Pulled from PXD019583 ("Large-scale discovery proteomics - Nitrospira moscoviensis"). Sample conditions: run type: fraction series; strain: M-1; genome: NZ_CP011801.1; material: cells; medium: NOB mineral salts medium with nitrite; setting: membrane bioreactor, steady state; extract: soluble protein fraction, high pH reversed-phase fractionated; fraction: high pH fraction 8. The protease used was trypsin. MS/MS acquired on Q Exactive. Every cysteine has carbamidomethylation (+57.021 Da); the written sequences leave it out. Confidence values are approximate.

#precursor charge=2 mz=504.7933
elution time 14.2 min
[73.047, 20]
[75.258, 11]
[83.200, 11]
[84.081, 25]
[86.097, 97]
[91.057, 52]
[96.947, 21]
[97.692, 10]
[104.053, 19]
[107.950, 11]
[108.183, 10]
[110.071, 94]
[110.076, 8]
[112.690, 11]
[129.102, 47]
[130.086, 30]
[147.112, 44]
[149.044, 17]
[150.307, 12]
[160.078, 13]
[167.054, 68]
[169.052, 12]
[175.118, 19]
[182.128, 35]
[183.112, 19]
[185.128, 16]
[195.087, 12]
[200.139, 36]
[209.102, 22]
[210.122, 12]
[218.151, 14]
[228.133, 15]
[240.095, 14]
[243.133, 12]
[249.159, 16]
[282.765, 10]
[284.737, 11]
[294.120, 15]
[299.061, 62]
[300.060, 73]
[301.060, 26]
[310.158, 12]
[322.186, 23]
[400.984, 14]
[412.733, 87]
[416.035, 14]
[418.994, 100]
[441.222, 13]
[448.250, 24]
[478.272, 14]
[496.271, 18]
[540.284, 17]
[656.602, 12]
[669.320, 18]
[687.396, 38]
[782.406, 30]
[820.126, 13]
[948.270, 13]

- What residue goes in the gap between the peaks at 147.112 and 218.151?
  Observed 71.039, residue mass 71.037, matched to alanine (A).

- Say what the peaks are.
  147.11: y1 +K, 218.15: y2 +A, 687.40: y7, 412.73: y8 2+ +H, 448.25: y9 2+ +A, 185.13: b2 +IA, 322.19: b3 +H, 478.27: b5 +GV, 129.10: y1-H2O, 130.09: y1-NH3, 200.14: y2-H2O, 84.08: imm K-NH3, 86.10: imm L/I, 110.07: imm H

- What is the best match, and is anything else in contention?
  IAHGVIEAAK (confidence 99%)

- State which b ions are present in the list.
  b2, b3 and b5.

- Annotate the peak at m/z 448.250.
  mz=448.250; ion=y9 2+; description=the last 9 residues (AHGVIEAAK), charge 2+

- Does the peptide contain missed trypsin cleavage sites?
  It has none.